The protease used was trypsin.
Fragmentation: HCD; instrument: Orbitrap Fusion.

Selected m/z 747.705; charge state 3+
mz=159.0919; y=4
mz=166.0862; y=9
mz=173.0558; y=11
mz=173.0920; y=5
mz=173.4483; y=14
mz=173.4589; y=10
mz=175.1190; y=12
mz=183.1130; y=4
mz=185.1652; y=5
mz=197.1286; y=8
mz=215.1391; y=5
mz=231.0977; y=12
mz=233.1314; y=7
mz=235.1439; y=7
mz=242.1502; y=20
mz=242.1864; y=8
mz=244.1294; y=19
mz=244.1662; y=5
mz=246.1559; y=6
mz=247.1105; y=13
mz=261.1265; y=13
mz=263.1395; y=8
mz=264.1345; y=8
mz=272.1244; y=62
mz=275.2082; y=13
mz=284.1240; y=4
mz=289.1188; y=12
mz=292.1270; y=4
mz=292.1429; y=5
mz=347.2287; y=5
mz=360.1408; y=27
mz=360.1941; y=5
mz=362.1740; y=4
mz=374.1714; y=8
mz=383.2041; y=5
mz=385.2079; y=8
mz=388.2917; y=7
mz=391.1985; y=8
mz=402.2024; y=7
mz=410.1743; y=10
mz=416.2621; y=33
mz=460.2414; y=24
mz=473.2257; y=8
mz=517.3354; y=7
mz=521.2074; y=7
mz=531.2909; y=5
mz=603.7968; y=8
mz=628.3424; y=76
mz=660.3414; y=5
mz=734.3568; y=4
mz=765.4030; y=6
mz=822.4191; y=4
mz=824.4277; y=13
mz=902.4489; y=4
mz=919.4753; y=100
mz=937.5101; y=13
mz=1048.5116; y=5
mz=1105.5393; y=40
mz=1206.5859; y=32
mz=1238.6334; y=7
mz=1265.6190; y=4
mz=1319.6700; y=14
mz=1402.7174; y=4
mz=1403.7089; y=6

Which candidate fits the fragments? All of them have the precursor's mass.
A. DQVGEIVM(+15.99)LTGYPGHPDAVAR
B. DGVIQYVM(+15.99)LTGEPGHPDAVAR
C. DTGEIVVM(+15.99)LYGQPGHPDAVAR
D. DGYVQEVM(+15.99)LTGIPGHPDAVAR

Best fit: B
Count of matched b and y ions: 10 for A, 19 for B, 10 for C and 11 for D.

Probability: 99%
Annotation: 919.4753 (y(9)) | 628.3424 (y(6)) | 272.1244 (b(3)) | 1105.5393 (y(11)) | 416.2621 (y(4)) | 1206.5859 (y(12)) | 460.2414 (y(9)^2) | 242.1502 (IQ internal) | 244.1294 (a(3)) | 1319.6700 (y(13)) | 247.1105 (VM(+15.99) internal) | 261.1265 (M(+15.99)L internal) | 175.1190 (y(1)) | 173.0558 (b(2)) | 410.1743 (YVM(+15.99) internal) | 385.2079 (b(4)) | 391.1985 (QYV internal) | 197.1286 (LT-H2O internal) | 263.1395 (YV internal) | 603.7968 (y(12)^2) | 264.1345 (QY-CO internal) | 233.1314 (M(+15.99)L-CO internal) | 235.1439 (YV-CO internal) | 246.1559 (y(2)) | 1403.7089 (y(14)-CH4SO M+1) | 765.4030 (y(7)) | 660.3414 (y(13)^2) | 383.2041 (y(7)^2) | 1048.5116 (y(10)) | 292.1429 (PGH internal) | 215.1391 (LT internal) | 531.2909 (y(5)) | 360.1941 (VM(+15.99)L internal) | 284.1240 (GEP internal) | 362.1740 (M(+15.99)LT internal) | 902.4489 (y(9)-NH3) | 292.1270 (QY internal) | 822.4191 (y(8)) | 1402.7174 (y(14)-CH4SO)